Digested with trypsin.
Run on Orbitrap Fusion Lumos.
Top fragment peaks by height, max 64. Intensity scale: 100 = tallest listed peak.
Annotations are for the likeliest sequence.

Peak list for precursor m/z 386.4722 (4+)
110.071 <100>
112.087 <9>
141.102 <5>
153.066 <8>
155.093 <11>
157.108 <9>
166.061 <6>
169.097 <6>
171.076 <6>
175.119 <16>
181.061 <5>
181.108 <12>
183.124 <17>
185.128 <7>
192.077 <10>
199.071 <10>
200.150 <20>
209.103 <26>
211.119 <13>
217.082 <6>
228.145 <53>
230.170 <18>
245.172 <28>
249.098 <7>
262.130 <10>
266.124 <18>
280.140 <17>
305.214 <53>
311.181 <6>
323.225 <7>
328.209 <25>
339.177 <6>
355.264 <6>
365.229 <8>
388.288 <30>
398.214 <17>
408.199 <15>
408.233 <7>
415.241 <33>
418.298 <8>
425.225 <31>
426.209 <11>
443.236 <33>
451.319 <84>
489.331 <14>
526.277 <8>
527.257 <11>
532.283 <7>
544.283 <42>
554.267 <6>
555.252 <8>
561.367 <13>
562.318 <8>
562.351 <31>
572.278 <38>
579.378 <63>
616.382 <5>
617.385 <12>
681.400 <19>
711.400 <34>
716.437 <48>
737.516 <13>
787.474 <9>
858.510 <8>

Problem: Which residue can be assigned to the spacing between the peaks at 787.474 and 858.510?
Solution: With a residue mass of 71.037, alanine (A) matches the gap of 71.036.

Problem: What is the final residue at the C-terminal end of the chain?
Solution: Lysine (K).

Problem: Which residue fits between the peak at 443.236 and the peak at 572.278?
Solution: With a residue mass of 129.043, glutamate (E) matches the gap of 129.042.

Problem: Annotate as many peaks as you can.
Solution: 110.071 (Imm-H), 112.087 (Imm-R-NH3), 181.108 (internal-AH-CO), 185.128 (internal-LA), 199.071 (internal-SE-H2O), 200.150 (a2+), 209.103 (internal-AH), 211.119 (b2-NH3+), 217.082 (internal-SE), 228.145 (b2+), 266.124 (internal-HQ), 280.140 (internal-AAH), 305.214 (whole tag), 328.209 (a3+), 339.177 (b3-NH3+), 408.199 (internal-AAHQ), 415.241 (a4+), 425.225 (b4-H2O+), 426.209 (b4-NH3+), 443.236 (b4+), 451.319 (y1+), 544.283 (a5+), 554.267 (b5-H2O+), 555.252 (b5-NH3+), 561.367 (y2-H2O+), 562.351 (y2-NH3+), 572.278 (b5+), 579.378 (y2+), 716.437 (y3+), 787.474 (y4+), 858.510 (y5+)

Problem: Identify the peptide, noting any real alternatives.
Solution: RAQSELAAHQK(+304.21)
Confidence: secure, 99%